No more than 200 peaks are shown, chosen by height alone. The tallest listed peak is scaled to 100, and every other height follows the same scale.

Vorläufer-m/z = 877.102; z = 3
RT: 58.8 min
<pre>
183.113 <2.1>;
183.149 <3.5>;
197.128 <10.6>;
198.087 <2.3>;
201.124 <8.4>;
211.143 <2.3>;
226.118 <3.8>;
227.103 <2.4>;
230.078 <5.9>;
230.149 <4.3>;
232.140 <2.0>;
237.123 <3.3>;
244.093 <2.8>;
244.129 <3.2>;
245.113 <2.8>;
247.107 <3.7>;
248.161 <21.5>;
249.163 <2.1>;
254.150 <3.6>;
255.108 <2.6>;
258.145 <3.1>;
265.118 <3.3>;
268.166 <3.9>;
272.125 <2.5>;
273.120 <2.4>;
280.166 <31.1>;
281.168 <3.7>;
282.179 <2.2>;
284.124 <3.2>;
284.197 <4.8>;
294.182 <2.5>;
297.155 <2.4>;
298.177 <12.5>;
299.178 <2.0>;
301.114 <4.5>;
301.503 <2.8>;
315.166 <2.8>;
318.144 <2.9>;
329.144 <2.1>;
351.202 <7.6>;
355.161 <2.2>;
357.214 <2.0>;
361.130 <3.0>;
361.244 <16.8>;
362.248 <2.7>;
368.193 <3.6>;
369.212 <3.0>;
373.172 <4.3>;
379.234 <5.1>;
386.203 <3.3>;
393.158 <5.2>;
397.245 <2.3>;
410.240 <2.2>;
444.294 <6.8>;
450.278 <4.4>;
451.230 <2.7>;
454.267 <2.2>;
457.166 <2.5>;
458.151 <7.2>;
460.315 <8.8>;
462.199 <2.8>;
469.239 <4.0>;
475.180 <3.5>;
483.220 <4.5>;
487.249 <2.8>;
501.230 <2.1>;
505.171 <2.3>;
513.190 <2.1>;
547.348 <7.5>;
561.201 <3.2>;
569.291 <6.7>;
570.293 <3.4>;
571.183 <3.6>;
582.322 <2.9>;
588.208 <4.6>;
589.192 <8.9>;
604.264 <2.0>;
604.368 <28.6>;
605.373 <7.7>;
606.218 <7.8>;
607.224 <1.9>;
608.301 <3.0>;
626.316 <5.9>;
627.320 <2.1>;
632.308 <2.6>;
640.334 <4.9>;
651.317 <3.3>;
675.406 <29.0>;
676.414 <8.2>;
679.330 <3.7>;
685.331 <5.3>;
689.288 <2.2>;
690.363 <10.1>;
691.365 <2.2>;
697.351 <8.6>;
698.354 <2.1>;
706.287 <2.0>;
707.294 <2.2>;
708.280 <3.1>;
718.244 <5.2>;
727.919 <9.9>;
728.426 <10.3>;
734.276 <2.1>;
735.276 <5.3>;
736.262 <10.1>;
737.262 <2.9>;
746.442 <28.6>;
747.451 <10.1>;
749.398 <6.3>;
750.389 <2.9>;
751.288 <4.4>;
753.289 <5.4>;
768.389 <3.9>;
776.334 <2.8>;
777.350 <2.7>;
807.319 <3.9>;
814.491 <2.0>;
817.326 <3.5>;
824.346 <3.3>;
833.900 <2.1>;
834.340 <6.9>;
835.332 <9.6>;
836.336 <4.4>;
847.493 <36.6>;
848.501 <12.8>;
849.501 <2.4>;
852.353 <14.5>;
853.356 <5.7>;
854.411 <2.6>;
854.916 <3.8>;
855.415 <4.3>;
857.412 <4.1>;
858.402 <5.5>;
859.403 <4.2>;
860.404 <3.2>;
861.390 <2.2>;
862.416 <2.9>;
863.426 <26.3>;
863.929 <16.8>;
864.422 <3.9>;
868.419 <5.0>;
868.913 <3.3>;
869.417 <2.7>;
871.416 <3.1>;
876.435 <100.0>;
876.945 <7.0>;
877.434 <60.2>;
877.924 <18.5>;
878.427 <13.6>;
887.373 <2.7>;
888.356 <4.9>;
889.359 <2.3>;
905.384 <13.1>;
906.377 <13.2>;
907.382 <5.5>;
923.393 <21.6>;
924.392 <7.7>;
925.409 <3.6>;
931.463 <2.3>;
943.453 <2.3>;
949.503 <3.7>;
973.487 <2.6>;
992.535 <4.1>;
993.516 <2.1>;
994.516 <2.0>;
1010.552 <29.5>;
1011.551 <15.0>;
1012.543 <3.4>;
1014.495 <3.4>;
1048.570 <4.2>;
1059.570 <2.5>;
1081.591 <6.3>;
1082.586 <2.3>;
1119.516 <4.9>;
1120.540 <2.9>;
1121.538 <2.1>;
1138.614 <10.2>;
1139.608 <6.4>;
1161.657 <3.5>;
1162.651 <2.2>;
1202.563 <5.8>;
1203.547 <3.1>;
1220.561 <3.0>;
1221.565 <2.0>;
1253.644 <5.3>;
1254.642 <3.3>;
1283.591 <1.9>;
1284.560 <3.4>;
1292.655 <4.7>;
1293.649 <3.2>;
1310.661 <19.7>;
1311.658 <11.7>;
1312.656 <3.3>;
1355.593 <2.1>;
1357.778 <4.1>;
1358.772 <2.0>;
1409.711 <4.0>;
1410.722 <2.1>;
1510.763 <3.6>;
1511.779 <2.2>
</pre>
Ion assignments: 248.16 [y2]; 361.24 [y3]; 460.32 [y4]; 547.35 [y5]; 604.37 [y6]; 675.41 [y7]; 746.44 [y8]; 847.49 [y9]; 1010.55 [y10]; 1081.59 [y11]; 1138.61 [y12]; 1253.64 [y13]; 1310.66 [y14]; 1510.76 [y16]; 475.18 [b5]; 606.22 [b6]; 753.29 [b7]; 852.35 [b8]; 923.39 [b9]; 1119.52 [b11]; 1220.56 [b12]; 230.15 [y2-H2O]; 728.43 [y8-H2O]; 992.54 [y10-H2O]; 993.52 [y10-NH3]; 1292.66 [y14-H2O]; 457.17 [b5-H2O]; 458.15 [b5-NH3]; 588.21 [b6-H2O]; 589.19 [b6-NH3]; 735.28 [b7-H2O]; 736.26 [b7-NH3]; 834.34 [b8-H2O]; 835.33 [b8-NH3]; 905.38 [b9-H2O]; 906.38 [b9-NH3]; 1202.56 [b12-H2O]; 1203.55 [b12-NH3]; 871.42 [prec-NH3 3+]; 183.11 [int(VT-H2O)]; 197.13 [int(PV)]; 201.12 [int(VT)]; 226.12 [int(TAA-H2O)]; 230.08 [int(DN)]; 237.12 [int(YT-CO)]; 244.09 [int(DGA)]; 244.13 [int(TAA)]; 247.11 [int(YT-H2O)]; 258.15 [int(TVG)]; 265.12 [int(YT)]; 268.17 [int(VAP)]; 272.13 [int(VGD)]; 280.17 [int(PVT-H2O)]; 298.18 [int(PVT)]; 301.11 [int(GDGA)]; 315.17 [int(AGSV)]; 329.14 [int(VGDG)]; 357.21 [int(VTVG)]; 369.21 [int(APVT)]; 373.17 [int(TVGD)]; 393.16 [int(NMF)]; 397.25 [int(PVTV)]; 454.27 [int(PVTVG)]; 569.29 [int(PVTVGD)]; 249.16 [y2 isotope]; 281.17 [int(PVT-H2O) isotope]; 299.18 [int(PVT) isotope]; 362.25 [y3 isotope]; 570.29 [int(PVTVGD) isotope]; 605.37 [y6 isotope]; 607.22 [b6 isotope]; 676.41 [y7 isotope]; 737.26 [b7-NH3 isotope]; 747.45 [y8 isotope]; 836.34 [b8-NH3 isotope]; 848.50 [y9 isotope]; 849.50 [y9 2nd isotope]; 853.36 [b8 isotope]; 907.38 [b9-NH3 isotope]; 924.39 [b9 isotope]; 994.52 [y10-NH3 isotope]; 1011.55 [y10 isotope]; 1082.59 [y11 isotope]; 1139.61 [y12 isotope]; 1221.57 [b12 isotope]; 1254.64 [y13 isotope]; 1293.65 [y14-H2O isotope]; 1311.66 [y14 isotope]; 1312.66 [y14 2nd isotope]; 1511.78 [y16 isotope]
Potential peptides: {"TGSDNMFVAPVTVGDGAYTAAGSVITK": "99%"}
Calculated mass: 2628.2741 Da
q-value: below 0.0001

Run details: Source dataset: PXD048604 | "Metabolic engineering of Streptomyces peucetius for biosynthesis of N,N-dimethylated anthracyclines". Taxonomy: Streptomyces peucetius subsp. caesius. The protease used was trypsin. The instrument in this experiment was Q Exactive HF; ions were fragmented by HCD.